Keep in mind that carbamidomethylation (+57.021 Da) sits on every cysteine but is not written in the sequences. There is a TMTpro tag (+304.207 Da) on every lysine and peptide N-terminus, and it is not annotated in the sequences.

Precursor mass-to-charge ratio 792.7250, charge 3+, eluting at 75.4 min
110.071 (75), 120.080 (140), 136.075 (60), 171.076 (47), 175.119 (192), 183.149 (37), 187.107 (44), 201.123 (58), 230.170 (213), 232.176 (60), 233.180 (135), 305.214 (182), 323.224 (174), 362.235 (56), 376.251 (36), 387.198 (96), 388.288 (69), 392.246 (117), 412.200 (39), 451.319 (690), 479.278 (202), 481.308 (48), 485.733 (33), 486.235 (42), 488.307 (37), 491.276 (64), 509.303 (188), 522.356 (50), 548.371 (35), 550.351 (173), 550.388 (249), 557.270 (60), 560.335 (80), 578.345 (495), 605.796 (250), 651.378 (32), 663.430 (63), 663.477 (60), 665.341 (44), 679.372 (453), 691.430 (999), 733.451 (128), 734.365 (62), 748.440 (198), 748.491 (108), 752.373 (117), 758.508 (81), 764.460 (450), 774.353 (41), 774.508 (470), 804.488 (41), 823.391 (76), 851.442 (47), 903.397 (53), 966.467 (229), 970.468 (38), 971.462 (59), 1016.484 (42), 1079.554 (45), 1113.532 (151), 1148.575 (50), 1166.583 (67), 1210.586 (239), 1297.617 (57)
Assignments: 175.119 = y1 +R, 387.198 = y3 +PD, 774.353 = y6 +QCV, 903.397 = y7 +E, 1016.484 = y8 +L, 1113.532 = y9 +P, 557.270 = y9^2, 1210.586 = y10 +P, 605.796 = y10^2, 1297.617 = y11 +S, 392.246 = b1 +S, 665.341 = b4 +EGS, 752.373 = b5 +S, 851.442 = b6 +V, 966.467 = b7 +N(deam), 1079.554 = b8 +L, 1166.583 = b9 +S, 734.365 = b5-18, 1148.575 = b9-18, 305.214 = cleaved tag
Proposed peptide: SEGSSVN(deam)LSPPLEQCVPDR, confident, 99%
Precursor mass error: -2.8 ppm
Share of listed intensity explained: 24%
Bond coverage: 13 of 18
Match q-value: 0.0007
Protein match: Prothrombin (F2, P00734)
Residues the ladder does not order: E2-S4, Q14-V16, P17-D18

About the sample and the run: This one is from Homo sapiens. The enzyme used for digestion was trypsin. Instrument: Orbitrap Exploris 480 (fragmentation by HCD).